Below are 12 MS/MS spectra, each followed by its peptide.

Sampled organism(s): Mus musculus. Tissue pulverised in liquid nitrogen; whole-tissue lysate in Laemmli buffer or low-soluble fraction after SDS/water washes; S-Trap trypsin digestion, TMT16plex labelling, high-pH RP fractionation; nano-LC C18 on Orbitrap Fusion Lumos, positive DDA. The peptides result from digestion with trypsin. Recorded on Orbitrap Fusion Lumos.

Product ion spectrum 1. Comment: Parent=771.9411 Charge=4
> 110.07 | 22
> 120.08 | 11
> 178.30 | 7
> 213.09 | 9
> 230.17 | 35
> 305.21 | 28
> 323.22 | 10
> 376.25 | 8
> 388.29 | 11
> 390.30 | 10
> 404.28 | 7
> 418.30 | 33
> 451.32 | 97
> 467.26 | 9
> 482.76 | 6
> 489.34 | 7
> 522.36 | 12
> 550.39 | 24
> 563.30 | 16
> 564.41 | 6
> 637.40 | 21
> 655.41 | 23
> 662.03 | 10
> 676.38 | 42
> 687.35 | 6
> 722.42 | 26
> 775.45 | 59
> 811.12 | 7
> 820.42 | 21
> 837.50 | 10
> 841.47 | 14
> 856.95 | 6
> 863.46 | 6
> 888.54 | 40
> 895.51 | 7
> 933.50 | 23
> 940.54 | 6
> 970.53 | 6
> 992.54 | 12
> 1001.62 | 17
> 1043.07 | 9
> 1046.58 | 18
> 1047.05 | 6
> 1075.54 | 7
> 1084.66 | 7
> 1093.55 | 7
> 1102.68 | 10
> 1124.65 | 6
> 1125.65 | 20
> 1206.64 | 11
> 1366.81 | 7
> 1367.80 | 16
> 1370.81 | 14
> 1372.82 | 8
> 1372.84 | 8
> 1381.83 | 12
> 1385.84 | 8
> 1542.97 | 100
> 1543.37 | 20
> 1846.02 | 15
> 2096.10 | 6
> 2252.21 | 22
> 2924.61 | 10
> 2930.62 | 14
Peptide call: [+304.2071]-EEIVLLTHGDSVDK[+304.2071]VADGFK[+304.2071]
Conf.: very strong
Modified residues: a TMTpro tag on the N-terminus, a TMTpro tag on K14 and a TMTpro tag on K20
Explained intensity: 41%
Annotated peaks:
451.32 → y(1)
775.45 → b(4)
676.38 → b(3)
888.54 → b(5)
305.21 → cleaved tag
655.41 → y(3)
110.07 → imm. H
637.40 → y(3)-H2O
1001.62 → b(6)
563.30 → b(2)
1846.02 → y(12)
841.47 → y(5)
120.08 → imm. F
1102.68 → b(7)
837.50 → y(10)²⁺
1372.84 → y(7)
1084.66 → b(7)-H2O
856.95 → b(13)²⁺
940.54 → y(6)

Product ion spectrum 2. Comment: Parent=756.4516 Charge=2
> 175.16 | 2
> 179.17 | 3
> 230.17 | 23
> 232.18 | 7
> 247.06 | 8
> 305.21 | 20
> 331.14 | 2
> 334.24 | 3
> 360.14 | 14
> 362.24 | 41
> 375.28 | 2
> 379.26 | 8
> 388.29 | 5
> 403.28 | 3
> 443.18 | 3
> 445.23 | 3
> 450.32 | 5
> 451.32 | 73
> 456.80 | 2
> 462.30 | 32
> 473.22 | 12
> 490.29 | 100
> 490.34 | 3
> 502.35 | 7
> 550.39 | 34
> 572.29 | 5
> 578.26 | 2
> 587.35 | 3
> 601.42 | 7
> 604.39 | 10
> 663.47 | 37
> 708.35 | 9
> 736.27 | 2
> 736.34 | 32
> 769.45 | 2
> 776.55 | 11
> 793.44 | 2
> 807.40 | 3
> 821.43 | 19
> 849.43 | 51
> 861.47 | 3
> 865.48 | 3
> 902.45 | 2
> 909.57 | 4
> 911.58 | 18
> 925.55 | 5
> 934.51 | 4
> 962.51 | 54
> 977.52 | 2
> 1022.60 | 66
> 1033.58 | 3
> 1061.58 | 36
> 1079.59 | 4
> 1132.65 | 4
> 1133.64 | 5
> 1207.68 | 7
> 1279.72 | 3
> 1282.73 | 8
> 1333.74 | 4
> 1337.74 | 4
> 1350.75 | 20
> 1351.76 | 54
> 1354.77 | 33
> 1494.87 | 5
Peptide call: [+304.2071]-GQPC[+45.9877]ILVK[+304.2071]
Conf.: strong
Annotated peaks:
490.29 → b(2)
451.32 → y(1)
1022.60 → y(6)
962.51 → b(6)
849.43 → b(5)
362.24 → b(1)
663.47 → y(3)
1061.58 → b(7)
550.39 → y(2)
736.34 → b(4)
462.30 → a(2)
305.21 → cleaved tag
821.43 → a(5)
360.14 → int PC[+45.9877]I
473.22 → int PC[+45.9877]IL
776.55 → y(4)
708.35 → a(4)
247.06 → int PC[+45.9877]
1133.64 → y(7)-NH3
925.55 → y(5)
572.29 → int PC[+45.9877]ILV
934.51 → a(6)
334.24 → a(1)
587.35 → b(3)
1033.58 → a(7)

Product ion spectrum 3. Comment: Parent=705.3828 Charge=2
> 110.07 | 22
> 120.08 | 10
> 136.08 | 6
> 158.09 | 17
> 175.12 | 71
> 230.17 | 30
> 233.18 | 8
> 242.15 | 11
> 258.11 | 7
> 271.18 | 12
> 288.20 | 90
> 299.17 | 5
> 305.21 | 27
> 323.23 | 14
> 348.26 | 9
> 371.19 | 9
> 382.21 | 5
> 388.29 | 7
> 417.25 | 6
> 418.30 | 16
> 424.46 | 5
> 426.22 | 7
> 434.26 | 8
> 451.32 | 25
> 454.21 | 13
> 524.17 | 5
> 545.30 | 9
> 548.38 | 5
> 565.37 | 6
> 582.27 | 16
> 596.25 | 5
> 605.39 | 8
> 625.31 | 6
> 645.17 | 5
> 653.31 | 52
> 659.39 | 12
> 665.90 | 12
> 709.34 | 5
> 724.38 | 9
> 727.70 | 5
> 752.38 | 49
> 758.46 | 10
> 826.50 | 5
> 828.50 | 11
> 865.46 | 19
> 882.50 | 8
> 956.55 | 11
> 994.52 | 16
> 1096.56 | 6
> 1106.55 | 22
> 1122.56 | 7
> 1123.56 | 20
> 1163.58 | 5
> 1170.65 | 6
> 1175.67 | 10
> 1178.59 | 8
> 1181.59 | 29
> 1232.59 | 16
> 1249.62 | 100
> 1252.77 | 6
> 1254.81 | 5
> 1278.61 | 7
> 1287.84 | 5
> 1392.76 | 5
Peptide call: [+304.2071]-C[+45.9877]QAVIQELR
Conf.: strong
Annotated peaks:
288.20 → y(2)
175.12 → y(1)
653.31 → b(3)
752.38 → b(4)
305.21 → cleaved tag
865.46 → b(5)
158.09 → y(1)-NH3
582.27 → b(2)
454.21 → b(1)
271.18 → y(2)-NH3
956.55 → y(8)
242.15 → int IQ
828.50 → y(7)
545.30 → y(4)
371.19 → int IQE
724.38 → a(4)
258.11 → int QE
426.22 → a(1)
1122.56 → b(7)
625.31 → a(3)
417.25 → y(3)
299.17 → int QAV

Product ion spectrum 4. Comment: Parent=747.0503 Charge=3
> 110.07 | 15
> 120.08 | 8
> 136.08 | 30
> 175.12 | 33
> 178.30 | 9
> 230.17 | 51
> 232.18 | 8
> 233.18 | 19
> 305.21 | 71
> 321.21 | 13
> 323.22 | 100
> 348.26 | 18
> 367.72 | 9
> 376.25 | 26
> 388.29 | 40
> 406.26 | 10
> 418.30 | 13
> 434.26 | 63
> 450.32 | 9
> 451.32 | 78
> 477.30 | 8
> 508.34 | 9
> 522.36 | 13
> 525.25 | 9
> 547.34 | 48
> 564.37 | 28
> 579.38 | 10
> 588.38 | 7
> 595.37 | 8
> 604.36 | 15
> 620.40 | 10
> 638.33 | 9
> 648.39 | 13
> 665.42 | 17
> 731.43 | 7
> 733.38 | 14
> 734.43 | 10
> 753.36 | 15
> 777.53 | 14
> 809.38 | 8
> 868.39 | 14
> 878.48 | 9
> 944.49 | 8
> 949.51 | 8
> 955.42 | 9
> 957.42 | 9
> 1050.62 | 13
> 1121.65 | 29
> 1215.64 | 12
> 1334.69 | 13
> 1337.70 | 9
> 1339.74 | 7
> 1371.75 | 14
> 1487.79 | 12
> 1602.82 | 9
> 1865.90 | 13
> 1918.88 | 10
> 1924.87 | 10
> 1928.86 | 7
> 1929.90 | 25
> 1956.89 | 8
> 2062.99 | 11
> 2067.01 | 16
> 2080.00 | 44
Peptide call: [+304.2071]-AC[+45.9877]LDDSYASGEGLK[+304.2071]R
Conf.: strong
Annotated peaks:
305.21 → cleaved tag
175.12 → y(1)
136.08 → imm. Y
1121.65 → y(8)
376.25 → b(1)
348.26 → a(1)
753.36 → b(4)
1371.75 → y(10)
777.53 → y(4)
868.39 → b(5)
1050.62 → y(7)
638.33 → b(3)
525.25 → b(2)
955.42 → b(6)

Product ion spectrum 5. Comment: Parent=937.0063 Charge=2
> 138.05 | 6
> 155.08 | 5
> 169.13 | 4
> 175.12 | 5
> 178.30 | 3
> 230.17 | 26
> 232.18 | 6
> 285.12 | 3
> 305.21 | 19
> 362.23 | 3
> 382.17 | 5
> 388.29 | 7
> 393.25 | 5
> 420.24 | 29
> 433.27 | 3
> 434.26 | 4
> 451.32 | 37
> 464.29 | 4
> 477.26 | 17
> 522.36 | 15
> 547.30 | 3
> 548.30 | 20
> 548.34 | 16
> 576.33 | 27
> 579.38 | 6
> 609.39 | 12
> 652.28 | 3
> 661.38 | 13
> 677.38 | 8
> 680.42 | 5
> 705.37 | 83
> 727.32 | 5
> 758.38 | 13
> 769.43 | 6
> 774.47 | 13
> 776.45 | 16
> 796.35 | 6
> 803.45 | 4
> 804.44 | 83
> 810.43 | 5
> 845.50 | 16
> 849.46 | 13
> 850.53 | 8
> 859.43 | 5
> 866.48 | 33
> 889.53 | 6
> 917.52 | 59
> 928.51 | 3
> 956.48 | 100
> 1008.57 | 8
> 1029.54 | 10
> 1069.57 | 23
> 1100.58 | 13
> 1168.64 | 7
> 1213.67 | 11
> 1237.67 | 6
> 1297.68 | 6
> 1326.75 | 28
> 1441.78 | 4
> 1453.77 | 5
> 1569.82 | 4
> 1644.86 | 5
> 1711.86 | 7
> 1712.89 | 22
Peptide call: [+304.2071]-DGVEVLPTC[+45.9877]SAK[+304.2071]
Conf.: strong
Annotated peaks:
956.48 → y(6)
705.37 → b(4)
804.44 → b(5)
917.52 → b(6)
451.32 → y(1)
420.24 → b(1)
576.33 → b(3)
1069.57 → y(7)
305.21 → cleaved tag
477.26 → b(2)
548.34 → a(3)
776.45 → a(5)
522.36 → y(2)
758.38 → y(4)
609.39 → y(3)
677.38 → a(4)
1168.64 → y(8)
889.53 → a(6)
1297.68 → y(9)
859.43 → y(5)
1453.77 → y(11)

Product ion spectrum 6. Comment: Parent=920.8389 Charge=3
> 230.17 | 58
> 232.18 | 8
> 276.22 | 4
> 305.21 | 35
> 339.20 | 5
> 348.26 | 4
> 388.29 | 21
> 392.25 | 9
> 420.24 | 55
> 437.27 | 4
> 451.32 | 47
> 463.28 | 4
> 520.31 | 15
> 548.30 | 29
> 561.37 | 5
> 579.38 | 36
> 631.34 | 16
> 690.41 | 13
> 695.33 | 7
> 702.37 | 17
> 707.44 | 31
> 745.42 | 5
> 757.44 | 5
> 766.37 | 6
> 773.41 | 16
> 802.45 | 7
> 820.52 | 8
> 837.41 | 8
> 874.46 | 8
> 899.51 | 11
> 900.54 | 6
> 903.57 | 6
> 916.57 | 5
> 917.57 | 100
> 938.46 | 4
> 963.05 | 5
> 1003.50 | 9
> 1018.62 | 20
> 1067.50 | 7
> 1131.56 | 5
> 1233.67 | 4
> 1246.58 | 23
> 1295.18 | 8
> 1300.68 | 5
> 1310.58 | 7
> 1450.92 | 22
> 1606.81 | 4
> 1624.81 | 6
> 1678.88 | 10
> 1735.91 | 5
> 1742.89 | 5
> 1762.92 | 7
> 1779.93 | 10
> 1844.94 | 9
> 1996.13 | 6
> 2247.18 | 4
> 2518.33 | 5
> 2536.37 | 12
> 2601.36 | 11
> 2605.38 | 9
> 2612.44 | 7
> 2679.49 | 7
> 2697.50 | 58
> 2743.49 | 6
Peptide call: [+304.2071]-DQM[+15.9949]AATEQDK[+304.2071]TPLQQK[+304.2071]
Conf.: very strong
Modified residues: a TMTpro tag on the N-terminus, oxidation on M3, a TMTpro tag on K10 and a TMTpro tag on K16
Explained intensity: 66%
Annotated peaks:
917.57 → y(5)
420.24 → b(1)
451.32 → y(1)
579.38 → y(2)
305.21 → cleaved tag
707.44 → y(3)
548.30 → b(2)
1246.58 → b(9)-CH4SO
1450.92 → y(7)
1018.62 → y(6)
702.37 → b(4)-CH4SO
773.41 → b(5)-CH4SO
631.34 → b(3)-CH4SO
520.31 → a(2)
690.41 → y(3)-NH3
899.51 → p-CH4SO³⁺
1678.88 → b(10)-CH4SO
1779.93 → b(11)-CH4SO
1003.50 → b(7)-CH4SO
392.25 → a(1)
837.41 → b(5)
874.46 → b(6)-CH4SO
820.52 → y(4)
695.33 → b(3)
1310.58 → b(9)
1067.50 → b(7)
766.37 → b(4)
900.54 → y(5)-NH3
561.37 → y(2)-H2O
1131.56 → b(8)-CH4SO
1742.89 → b(10)
339.20 → int PLQ
938.46 → b(6)

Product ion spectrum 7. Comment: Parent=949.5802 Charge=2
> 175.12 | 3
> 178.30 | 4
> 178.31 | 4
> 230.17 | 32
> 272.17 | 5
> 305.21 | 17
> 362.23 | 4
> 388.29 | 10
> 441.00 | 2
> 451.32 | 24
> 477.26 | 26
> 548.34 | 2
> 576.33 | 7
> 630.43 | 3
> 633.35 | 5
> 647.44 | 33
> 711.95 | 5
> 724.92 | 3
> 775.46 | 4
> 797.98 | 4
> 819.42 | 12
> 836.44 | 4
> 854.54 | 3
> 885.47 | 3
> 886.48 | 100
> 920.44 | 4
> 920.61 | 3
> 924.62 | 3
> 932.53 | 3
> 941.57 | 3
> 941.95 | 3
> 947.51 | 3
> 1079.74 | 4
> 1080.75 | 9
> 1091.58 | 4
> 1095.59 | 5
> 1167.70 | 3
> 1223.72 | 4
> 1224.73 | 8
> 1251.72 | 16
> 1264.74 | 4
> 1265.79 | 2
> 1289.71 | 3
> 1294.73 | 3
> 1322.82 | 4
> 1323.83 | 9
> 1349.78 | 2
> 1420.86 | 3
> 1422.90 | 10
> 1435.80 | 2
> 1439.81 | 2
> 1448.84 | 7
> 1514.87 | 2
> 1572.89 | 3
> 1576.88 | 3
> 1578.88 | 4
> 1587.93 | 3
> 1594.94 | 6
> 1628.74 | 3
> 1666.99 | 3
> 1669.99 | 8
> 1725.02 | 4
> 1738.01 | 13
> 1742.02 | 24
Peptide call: [+304.2071]-GDVGGEK[+304.2071]PVK[+304.2071]
Conf.: very strong
Modified residues: a TMTpro tag on the N-terminus, a TMTpro tag on K7 and a TMTpro tag on K10
Explained intensity: 30%
Annotated peaks:
647.44 → y(3)
477.26 → b(2)
451.32 → y(1)
305.21 → cleaved tag
1251.72 → b(7)
819.42 → b(6)
576.33 → b(3)
633.35 → b(4)
1223.72 → a(7)
1079.74 → y(4)
1322.82 → y(7)
362.23 → b(1)
548.34 → a(3)

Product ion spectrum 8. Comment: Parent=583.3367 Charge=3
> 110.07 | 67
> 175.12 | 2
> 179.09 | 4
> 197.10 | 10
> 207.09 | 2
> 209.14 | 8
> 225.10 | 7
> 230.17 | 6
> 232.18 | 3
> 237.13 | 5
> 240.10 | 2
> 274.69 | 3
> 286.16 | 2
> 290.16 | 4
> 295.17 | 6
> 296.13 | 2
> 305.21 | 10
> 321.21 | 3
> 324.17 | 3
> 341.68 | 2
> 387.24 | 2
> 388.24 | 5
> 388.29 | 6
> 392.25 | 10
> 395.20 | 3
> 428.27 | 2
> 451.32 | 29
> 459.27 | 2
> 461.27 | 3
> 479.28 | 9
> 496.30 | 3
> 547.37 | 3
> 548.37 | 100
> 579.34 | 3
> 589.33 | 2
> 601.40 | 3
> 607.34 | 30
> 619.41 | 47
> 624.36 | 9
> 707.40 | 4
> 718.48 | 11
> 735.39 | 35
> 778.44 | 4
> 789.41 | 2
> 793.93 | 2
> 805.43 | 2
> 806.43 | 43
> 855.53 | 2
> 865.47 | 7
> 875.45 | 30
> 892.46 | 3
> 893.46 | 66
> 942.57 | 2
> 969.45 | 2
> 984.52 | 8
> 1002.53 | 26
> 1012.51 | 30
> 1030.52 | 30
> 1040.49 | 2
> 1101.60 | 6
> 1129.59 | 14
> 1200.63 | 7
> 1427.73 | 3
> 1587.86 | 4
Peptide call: [+304.2071]-SSQQASHVAPK[+304.2071]
Conf.: very strong
Modified residues: a TMTpro tag on the N-terminus and a TMTpro tag on K11
Explained intensity: 88%
Annotated peaks:
548.37 → y(2)
110.07 → imm. H
893.46 → b(6)
619.41 → y(3)
806.43 → b(5)
735.39 → b(4)
1030.52 → b(7)
607.34 → b(3)
875.45 → b(6)-H2O
1012.51 → b(7)-H2O
451.32 → y(1)
1002.53 → a(7)
1129.59 → b(8)
718.48 → y(4)
197.10 → int SH-CO
305.21 → cleaved tag
392.25 → b(1)
479.28 → b(2)
209.14 → int HV-CO
1200.63 → b(9)
225.10 → int SH
865.47 → a(6)
1101.60 → a(8)
237.13 → int HV
778.44 → a(5)
707.40 → a(4)
579.34 → a(3)
274.69 → y(2)²⁺
324.17 → int SHV
601.40 → y(3)-H2O
395.20 → int ASHV
461.27 → b(2)-H2O
296.13 → int ASH
428.27 → y(5)²⁺
942.57 → y(6)
855.53 → y(5)
589.33 → b(3)-H2O
789.41 → b(5)-NH3
207.09 → int SH-H2O

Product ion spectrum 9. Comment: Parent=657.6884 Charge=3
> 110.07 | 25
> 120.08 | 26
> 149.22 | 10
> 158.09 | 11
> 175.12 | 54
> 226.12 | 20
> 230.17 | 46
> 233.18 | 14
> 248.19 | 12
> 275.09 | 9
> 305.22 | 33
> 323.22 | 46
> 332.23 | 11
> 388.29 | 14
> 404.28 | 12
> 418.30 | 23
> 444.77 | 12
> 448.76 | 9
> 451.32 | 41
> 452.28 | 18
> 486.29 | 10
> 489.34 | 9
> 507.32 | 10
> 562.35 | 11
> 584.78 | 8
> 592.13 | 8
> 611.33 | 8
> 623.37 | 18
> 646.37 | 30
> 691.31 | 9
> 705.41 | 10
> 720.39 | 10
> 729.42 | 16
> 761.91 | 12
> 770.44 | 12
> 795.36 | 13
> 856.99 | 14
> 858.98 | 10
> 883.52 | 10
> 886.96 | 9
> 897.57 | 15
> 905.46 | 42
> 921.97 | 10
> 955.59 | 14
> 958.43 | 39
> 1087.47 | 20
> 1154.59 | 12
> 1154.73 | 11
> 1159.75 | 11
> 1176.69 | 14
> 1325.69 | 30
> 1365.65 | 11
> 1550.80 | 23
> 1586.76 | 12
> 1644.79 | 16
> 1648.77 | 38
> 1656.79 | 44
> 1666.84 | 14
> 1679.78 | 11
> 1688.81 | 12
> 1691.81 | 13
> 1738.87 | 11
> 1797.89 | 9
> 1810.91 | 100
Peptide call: [+304.2071]-FK[+304.2071]EYC[+45.9877]PQVFR
Conf.: strong
Annotated peaks:
175.12 → y(1)
958.43 → y(7)
305.22 → cleaved tag
1325.69 → b(5)
646.37 → y(5)
120.08 → imm. F
1550.80 → b(7)
1087.47 → y(8)
452.28 → b(1)
1176.69 → b(4)
795.36 → y(6)
158.09 → y(1)-NH3
507.32 → b(3)²⁺

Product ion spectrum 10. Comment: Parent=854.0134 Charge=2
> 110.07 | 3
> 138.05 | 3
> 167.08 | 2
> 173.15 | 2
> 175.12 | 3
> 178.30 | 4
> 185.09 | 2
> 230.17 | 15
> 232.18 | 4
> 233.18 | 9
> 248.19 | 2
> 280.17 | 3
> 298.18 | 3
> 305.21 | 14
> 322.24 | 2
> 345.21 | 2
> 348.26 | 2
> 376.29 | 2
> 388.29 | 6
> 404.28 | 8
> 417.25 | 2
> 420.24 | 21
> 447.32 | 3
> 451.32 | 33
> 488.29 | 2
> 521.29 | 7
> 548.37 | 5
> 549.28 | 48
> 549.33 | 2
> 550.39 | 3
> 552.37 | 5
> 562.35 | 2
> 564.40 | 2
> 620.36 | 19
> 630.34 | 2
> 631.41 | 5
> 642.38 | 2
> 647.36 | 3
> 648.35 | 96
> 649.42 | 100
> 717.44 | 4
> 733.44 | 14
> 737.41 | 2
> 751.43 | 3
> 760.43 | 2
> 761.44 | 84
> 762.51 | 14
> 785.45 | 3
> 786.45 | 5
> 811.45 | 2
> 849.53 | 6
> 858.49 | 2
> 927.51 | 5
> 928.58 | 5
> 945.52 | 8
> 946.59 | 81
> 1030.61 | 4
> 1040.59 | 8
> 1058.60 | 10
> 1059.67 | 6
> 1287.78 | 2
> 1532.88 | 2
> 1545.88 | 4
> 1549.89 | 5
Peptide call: [+304.2071]-DEVIPSLPTK[+304.2071]
Conf.: very strong
Modified residues: a TMTpro tag on the N-terminus and a TMTpro tag on K10
Explained intensity: 83%
Annotated peaks:
649.42 → y(3)
648.35 → b(3)
761.44 → b(4)
946.59 → y(6)
549.28 → b(2)
451.32 → y(1)
420.24 → b(1)
620.36 → a(3)
762.51 → y(4)
733.44 → a(4)
305.21 → cleaved tag
1058.60 → b(7)
945.52 → b(6)
1040.59 → b(7)-H2O
521.29 → a(2)
849.53 → y(5)
1059.67 → y(7)
927.51 → b(6)-H2O
552.37 → y(2)
631.41 → y(3)-H2O
928.58 → y(6)-H2O
1030.61 → a(7)
280.17 → int IPS-H2O
298.18 → int IPS
1287.78 → y(9)
185.09 → int PS
630.34 → b(3)-H2O
167.08 → int PS-H2O
858.49 → b(5)

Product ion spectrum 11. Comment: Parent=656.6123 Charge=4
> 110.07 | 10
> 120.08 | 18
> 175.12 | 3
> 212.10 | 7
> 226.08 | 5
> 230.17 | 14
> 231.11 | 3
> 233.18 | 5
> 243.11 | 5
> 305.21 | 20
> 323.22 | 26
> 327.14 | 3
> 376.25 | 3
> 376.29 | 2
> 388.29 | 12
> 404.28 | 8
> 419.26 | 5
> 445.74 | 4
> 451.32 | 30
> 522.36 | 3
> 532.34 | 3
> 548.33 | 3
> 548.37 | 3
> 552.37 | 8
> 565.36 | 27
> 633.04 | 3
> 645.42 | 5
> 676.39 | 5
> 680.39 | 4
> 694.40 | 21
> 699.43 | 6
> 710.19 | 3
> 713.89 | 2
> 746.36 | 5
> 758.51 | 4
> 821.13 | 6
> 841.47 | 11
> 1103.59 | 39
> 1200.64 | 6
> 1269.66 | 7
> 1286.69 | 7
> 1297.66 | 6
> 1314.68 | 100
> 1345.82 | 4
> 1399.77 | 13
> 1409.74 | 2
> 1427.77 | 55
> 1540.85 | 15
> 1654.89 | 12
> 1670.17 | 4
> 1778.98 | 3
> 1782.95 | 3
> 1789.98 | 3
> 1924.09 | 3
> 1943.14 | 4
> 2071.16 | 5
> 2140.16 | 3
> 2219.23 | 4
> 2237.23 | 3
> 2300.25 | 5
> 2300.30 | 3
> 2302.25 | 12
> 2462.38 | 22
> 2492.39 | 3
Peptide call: [+304.2071]-HRYEVNPNLINQFENK[+304.2071]
Conf.: very strong
Modified residues: a TMTpro tag on the N-terminus and a TMTpro tag on K16
Explained intensity: 64%
Annotated peaks:
1314.68 → b(8)
1427.77 → b(9)
1103.59 → b(6)
451.32 → y(1)
565.36 → y(2)
694.40 → y(3)
305.21 → cleaved tag
120.08 → imm. F
1540.85 → b(10)
1399.77 → a(9)
1654.89 → b(11)
841.47 → y(4)
110.07 → imm. H
212.10 → int NP
1286.69 → a(8)
1200.64 → b(7)
1297.66 → b(8)-NH3
676.39 → y(3)-H2O
243.11 → int NQ
445.74 → b(4)²⁺
1782.95 → b(12)
548.33 → y(2)-NH3

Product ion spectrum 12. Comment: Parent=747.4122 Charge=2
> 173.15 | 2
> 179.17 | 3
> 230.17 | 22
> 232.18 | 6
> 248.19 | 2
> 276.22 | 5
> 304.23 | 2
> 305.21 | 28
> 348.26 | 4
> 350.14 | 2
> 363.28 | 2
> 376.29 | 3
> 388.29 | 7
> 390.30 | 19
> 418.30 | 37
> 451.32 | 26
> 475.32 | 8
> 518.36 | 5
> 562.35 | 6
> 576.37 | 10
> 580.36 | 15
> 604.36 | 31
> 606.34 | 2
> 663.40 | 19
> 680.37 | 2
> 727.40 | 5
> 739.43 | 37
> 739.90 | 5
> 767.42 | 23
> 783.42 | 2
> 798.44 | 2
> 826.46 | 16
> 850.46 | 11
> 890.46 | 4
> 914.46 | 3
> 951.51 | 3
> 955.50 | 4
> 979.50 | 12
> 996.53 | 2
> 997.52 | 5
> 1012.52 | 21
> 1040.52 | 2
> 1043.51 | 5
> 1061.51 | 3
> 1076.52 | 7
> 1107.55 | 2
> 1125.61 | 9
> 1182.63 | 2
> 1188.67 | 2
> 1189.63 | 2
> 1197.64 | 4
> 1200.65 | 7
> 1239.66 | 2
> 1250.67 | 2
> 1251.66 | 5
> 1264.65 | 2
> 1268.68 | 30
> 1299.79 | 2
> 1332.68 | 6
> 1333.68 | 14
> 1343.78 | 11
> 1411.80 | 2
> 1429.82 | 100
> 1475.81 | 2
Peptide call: [+304.2071]-LGEYM[+15.9949]EK[+304.2071]
Conf.: very strong
Modified residues: a TMTpro tag on the N-terminus, oxidation on M5 and a TMTpro tag on K7
Explained intensity: 54%
Annotated peaks:
739.43 → a(4)
418.30 → b(1)
604.36 → b(3)
305.21 → cleaved tag
451.32 → y(1)
767.42 → b(4)
1012.52 → y(6)-CH4SO
663.40 → y(3)-CH4SO
390.30 → a(1)
826.46 → y(4)-CH4SO
580.36 → y(2)
979.50 → b(6)-CH4SO
850.46 → b(5)-CH4SO
576.37 → a(3)
475.32 → b(2)
1076.52 → y(6)
562.35 → y(2)-H2O
1043.51 → b(6)
727.40 → y(3)
890.46 → y(4)
955.50 → y(5)-CH4SO
914.46 → b(5)
350.14 → int GEY